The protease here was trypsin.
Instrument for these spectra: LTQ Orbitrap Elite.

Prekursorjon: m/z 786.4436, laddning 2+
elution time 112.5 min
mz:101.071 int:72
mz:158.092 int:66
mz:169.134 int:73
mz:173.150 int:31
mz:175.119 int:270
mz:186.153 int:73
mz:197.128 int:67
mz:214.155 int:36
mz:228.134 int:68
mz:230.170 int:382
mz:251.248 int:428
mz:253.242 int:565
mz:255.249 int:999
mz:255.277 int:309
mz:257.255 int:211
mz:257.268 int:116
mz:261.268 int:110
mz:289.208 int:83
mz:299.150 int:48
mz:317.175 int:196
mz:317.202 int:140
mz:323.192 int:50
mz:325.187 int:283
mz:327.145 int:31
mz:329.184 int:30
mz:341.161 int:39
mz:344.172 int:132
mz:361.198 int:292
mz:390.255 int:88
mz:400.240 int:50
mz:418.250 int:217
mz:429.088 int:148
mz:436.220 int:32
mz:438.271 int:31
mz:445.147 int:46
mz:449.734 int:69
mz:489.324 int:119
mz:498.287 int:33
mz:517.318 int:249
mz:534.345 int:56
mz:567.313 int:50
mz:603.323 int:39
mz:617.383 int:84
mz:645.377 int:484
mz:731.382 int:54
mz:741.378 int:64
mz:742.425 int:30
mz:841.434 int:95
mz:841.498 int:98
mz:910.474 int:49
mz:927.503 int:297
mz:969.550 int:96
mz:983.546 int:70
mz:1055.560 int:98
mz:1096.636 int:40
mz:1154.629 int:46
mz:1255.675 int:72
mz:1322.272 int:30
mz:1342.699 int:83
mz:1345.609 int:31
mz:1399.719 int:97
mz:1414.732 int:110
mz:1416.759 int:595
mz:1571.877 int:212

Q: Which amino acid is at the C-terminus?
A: That is arginine (R).

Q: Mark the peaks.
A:
| m/z | ion |
|---|---|
| 645.38 | b_4 |
| 230.17 | intact tag |
| 927.50 | y_7 |
| 361.20 | y_2 |
| 325.19 | int(VQP) |
| 175.12 | y_1 |
| 517.32 | b_3 |
| 418.25 | b_2 |
| 1571.88 | prec |
| 317.20 | b_1 |
| 344.17 | y_2-NH3 |
| 489.32 | a_3 |
| 1055.56 | y_8 |
| 841.50 | b_6 |
| 969.55 | b_7 |
| 390.26 | a_2 |
| 617.38 | a_4 |
| 289.21 | a_1 |
| 101.07 | imm(Q) |
| 1255.68 | y_10 |
| 158.09 | y_1-NH3 |
| 731.38 | y_5 |
| 567.31 | int(PVQLE) |
| 400.24 | b_2-H2O |
| 910.47 | y_7-NH3 |
| 1154.63 | y_9 |
| 603.32 | y_4 |
| 438.27 | int(PVQL) |
| 329.18 | int(TVQ) |
| 742.43 | b_5 |

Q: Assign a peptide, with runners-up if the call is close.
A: [TMT6plex]-STVQPVQLEWR
Chance of being right: 99%